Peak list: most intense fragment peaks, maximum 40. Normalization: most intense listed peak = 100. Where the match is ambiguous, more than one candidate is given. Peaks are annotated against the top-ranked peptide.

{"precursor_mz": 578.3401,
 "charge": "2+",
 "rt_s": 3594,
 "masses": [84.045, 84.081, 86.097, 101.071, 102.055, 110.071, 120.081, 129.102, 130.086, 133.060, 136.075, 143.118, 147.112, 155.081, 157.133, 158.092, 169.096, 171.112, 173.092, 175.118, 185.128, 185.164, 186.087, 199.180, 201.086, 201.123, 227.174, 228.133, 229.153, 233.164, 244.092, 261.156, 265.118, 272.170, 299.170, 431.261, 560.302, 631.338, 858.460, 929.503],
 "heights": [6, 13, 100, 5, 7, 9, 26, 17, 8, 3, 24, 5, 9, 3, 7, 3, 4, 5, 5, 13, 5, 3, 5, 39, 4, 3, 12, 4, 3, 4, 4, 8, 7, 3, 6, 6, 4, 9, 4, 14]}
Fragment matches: y1 147.112, y3 261.156, y5 431.261, y6 560.302, y7 631.338, y9 858.460, y10 929.503, b2 227.174, y1-H2O 129.102, y1-NH3 130.086, a2 199.180, internal GL-CO 143.118, internal IA-CO 157.133, internal AN-CO 158.092, internal GL 171.112, internal AE-CO 173.092, internal IA 185.128, internal AN 186.087, internal AE 201.086, internal NL 228.133, internal IAN 299.170, imm. E-H2O 84.045, imm. K-NH3 84.081, imm. L/I 86.097, imm. E 102.055
Peptide: LIANLAEGLGGK - 99%
Modified residues: none | Formula: C51H90N14O16 | Monoisotopic mass: 1154.6659 Da | Share of listed intensity explained: 72% | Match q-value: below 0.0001 | Observed mass: 1154.666 Da | Order taken from the database: N4-L5, G8-L9

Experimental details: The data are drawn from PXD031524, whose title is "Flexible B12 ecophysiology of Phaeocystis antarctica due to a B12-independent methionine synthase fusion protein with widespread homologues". The sample under study is from Phaeocystis antarctica. The digestion used trypsin. Which instrument? Q Exactive.